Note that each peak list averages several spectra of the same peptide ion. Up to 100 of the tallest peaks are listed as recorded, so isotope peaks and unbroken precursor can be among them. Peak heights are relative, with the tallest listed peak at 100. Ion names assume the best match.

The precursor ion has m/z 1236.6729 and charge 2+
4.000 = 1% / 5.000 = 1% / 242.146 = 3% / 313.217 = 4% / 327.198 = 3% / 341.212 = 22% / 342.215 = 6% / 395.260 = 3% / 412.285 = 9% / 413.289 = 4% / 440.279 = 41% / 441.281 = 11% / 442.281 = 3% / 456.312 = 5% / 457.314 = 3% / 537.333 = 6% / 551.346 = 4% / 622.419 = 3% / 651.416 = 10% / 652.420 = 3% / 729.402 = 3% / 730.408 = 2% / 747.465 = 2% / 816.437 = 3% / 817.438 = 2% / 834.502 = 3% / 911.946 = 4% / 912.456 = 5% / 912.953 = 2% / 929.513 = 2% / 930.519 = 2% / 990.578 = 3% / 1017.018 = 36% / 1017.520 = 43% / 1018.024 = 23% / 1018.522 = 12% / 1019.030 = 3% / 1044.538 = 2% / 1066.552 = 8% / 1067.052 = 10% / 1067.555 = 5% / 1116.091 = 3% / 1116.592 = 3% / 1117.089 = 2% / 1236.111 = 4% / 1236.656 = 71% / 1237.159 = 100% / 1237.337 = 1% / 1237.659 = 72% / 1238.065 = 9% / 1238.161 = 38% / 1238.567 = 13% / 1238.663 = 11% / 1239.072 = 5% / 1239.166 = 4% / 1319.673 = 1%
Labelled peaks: b3 = 242.146, a4 = 313.217, b4 = 341.212, b4 isotope = 342.215, a5 = 412.285, a5 isotope = 413.289, b5 = 440.279, b5 isotope = 441.281, b5 2nd isotope = 442.281, y4 = 456.312, y4 isotope = 457.314, b6 = 537.333, y7 = 729.402, y7 isotope = 730.408, b8 = 747.465, y8 = 816.437, y8 isotope = 817.438, b9 = 834.502, y17++ = 911.946, y17++ isotope = 912.456, y17++ 2nd isotope = 912.953, y9 = 929.513, y9 isotope = 930.519, b11 = 990.578, y19++ = 1017.018, y19++ isotope = 1017.520, y19++ 2nd isotope = 1018.024, y19++ 3rd isotope = 1018.522, y10 = 1044.538, y20++ = 1066.552, y20++ isotope = 1067.052, y20++ 2nd isotope = 1067.555, y21++ = 1116.091, y21++ isotope = 1116.592, y21++ 2nd isotope = 1117.089, prec++ = 1236.656, prec++ isotope = 1237.159, prec++ 2nd isotope = 1237.659, prec++ 3rd isotope = 1238.161, y12 = 1319.673
Interpretation: AGIVVPLPSGVYFQDLSGSEPVLK - confident
Chemical formula: C115H182N26O34
Intensity explained: 89%
Bonds covered: 14 of 23

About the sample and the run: Organism: Zea mays. The technique used to fragment the peptides was CID.